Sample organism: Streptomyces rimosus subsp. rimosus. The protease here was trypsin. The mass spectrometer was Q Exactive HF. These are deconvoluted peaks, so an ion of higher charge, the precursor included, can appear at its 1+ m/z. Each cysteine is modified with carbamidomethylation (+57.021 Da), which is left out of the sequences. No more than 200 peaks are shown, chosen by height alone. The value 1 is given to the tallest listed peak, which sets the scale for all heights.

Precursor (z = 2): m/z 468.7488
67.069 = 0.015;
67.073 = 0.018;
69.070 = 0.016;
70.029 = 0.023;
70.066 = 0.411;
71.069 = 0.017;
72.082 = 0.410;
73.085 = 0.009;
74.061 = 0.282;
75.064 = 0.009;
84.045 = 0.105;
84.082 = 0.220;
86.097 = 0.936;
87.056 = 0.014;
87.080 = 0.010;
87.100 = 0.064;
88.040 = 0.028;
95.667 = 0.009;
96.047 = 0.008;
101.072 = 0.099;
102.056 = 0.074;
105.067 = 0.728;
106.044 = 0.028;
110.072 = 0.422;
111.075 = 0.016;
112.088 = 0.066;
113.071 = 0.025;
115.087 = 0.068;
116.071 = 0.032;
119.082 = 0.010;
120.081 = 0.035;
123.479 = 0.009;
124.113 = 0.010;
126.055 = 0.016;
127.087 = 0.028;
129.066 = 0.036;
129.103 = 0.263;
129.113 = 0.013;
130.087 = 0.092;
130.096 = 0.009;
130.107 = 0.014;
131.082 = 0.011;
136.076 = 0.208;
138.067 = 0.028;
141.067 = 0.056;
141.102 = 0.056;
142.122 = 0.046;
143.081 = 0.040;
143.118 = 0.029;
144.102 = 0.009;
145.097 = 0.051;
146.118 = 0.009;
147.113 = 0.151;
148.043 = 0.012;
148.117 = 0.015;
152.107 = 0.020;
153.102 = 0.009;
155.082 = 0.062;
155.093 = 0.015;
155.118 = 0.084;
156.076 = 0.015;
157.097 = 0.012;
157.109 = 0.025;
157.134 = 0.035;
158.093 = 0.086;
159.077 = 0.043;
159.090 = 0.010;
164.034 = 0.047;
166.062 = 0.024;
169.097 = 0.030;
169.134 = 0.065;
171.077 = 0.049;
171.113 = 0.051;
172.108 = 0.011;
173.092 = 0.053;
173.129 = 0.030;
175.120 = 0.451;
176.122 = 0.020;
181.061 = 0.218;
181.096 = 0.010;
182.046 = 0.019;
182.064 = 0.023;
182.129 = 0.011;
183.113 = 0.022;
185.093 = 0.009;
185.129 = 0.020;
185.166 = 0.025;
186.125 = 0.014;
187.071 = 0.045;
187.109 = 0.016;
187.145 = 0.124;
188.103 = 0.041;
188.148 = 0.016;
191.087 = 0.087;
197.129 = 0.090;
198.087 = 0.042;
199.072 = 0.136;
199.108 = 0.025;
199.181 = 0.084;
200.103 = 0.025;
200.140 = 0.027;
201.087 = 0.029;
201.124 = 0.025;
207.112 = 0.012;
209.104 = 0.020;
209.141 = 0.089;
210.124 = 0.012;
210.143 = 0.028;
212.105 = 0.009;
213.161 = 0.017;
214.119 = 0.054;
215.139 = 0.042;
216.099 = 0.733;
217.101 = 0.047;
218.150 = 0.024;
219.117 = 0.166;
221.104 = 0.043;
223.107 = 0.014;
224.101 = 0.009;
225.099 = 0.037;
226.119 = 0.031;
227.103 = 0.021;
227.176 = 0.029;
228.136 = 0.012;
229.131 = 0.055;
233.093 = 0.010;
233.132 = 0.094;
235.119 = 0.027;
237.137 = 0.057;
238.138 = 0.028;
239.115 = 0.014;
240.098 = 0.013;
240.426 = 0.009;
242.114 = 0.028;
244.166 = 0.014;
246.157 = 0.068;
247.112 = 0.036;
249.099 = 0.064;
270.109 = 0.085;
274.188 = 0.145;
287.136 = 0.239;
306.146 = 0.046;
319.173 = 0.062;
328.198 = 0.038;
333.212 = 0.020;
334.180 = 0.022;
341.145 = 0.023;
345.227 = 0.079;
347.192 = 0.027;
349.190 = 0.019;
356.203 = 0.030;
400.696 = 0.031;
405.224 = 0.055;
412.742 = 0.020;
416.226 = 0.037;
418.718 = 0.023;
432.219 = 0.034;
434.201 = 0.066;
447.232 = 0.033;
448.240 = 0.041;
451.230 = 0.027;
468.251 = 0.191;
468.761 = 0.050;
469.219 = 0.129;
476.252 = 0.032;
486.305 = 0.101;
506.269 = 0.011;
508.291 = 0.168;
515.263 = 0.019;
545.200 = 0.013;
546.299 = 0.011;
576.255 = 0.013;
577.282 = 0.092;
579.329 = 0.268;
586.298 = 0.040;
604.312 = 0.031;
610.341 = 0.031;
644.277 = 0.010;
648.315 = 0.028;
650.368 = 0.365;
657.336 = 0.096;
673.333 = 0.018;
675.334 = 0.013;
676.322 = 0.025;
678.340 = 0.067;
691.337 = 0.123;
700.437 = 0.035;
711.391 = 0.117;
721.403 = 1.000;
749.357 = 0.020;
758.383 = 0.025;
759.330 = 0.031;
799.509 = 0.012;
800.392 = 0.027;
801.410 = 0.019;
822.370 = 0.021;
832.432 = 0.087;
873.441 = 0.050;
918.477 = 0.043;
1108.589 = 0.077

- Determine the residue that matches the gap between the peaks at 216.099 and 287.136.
  For a gap of 71.037, the match is alanine (A), with residue mass 71.037.

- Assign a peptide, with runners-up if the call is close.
  SQAAAYVAR
Confidence in the match: almost certain, 99%

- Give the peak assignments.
  721.403 -> y7, 216.099 -> b2, 175.120 -> y1, 72.082 -> imm. V, 650.368 -> y6, 579.329 -> y5, 287.136 -> b3, 136.076 -> imm. Y, 508.291 -> y4, 199.072 -> b2-17, 691.337 -> b7, 84.045 -> imm. Q-17, 101.072 -> imm. Q, 832.432 -> y8-17, 158.093 -> y1-17, 270.109 -> b3-17, 345.227 -> y3, 246.157 -> y2, 112.088 -> imm. R-17, 229.131 -> y2-17, 214.119 -> internal AAA, 217.101 -> b2 iso1, 306.146 -> internal AAY, 198.087 -> b2-18, 188.103 -> a2, 328.198 -> y3-17, 157.109 -> y1-18, 341.145 -> b4-17, 334.180 -> internal AYV, 176.122 -> y1 iso1, 673.333 -> b7-18, 129.113 -> imm. R, 73.085 -> imm. V iso1

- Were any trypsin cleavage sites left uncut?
  No, none.

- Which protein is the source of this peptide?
  Transcriptional regulatory protein DevR (DosR) (devR3, A0ABY3Z3P4), residues 211 to 219.

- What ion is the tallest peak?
  The ion y7 accounts for m/z 721.403: the last 7 residues (AAAYVAR), charge 1+.

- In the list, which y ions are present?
  y1, y2, y3, y4, y5, y6 and y7.